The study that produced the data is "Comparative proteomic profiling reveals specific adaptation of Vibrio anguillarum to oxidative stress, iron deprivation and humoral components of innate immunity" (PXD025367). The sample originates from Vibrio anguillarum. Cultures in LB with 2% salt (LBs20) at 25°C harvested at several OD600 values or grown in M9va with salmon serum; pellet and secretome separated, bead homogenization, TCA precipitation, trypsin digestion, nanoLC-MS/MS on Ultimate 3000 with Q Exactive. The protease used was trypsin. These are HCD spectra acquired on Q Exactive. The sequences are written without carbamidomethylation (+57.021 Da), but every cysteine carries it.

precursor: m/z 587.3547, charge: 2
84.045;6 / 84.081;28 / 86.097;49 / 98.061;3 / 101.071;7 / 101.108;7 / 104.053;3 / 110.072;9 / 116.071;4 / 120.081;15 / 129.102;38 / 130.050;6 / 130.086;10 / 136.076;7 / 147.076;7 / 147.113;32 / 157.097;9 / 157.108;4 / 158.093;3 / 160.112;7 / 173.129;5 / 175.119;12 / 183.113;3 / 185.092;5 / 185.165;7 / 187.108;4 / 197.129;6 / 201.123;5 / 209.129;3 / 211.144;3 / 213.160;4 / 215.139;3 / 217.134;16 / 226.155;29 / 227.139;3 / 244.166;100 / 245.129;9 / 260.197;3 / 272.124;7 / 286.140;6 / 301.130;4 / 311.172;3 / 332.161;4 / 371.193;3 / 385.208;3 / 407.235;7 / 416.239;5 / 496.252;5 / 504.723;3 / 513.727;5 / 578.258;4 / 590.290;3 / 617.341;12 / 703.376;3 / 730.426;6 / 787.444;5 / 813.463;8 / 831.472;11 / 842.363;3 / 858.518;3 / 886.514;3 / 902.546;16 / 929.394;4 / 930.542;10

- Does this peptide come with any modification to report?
  No, none.

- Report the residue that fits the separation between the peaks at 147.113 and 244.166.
  The gap comes to 97.053. The residue that fits is proline (P), residue mass 97.053.

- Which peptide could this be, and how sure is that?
  RFEAIITVPK
Probability correct: 0.99

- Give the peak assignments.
  y(2) = 244.166; immonium L/I = 86.097; y(1)-18 = 129.102; y(1) = 147.113; y(2)-18 = 226.155; immonium K-17 = 84.081; a(8) = 902.546; immonium F = 120.081; b(5) = 617.341; b(7) = 831.472; y(1)-17 = 130.086; b(8) = 930.542; b(7)-18 = 813.463; immonium K = 101.108; b(7)-18^2 = 407.235; b(6) = 730.426; internal-VP = 197.129; immonium E-18 = 84.045; b(7)^2 = 416.239; internal-TV-28 = 173.129; internal-TV = 201.123; y(2)-17 = 227.139; internal-TV-18 = 183.113; internal-IT = 215.139

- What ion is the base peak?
  Assignment for m/z 244.166: y(2), i.e. the last 2 residues (PK), charge 1+.